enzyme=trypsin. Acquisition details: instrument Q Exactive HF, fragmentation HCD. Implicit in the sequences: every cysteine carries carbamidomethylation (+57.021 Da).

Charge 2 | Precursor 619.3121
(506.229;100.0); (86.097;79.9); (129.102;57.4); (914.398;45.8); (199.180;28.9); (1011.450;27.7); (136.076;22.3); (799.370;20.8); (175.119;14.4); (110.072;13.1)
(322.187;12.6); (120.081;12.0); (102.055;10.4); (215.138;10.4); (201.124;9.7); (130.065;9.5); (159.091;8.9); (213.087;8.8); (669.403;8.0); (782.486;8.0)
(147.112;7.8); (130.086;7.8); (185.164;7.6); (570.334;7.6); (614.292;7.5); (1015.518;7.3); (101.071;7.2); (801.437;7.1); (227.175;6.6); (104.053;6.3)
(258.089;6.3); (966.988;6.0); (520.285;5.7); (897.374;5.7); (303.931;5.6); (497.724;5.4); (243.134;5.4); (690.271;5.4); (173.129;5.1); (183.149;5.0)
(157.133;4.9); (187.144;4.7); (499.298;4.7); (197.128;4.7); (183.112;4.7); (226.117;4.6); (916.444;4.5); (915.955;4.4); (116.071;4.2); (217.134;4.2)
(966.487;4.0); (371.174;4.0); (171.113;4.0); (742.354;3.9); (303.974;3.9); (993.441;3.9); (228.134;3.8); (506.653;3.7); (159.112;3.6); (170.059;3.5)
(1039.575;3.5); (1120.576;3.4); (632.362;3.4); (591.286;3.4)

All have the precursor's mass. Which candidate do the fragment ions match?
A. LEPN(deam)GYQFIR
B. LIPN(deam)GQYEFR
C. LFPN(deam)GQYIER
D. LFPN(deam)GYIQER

Answer: B

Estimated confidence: firm, 99%
Fragment ions:
175.119  y1
322.187  y2
614.292  y4
742.354  y5
799.370  y6
914.398  y7
1011.450  y8
506.229  y8^2
227.175  b2
916.444  b8
897.374  y7-NH3
993.441  y8-H2O
199.180  a2
213.087  internal-PN(deam)
690.271  internal-PN(deam)GQYE
86.097  imm L/I
101.071  imm Q
102.055  imm E
120.081  imm F
136.076  imm Y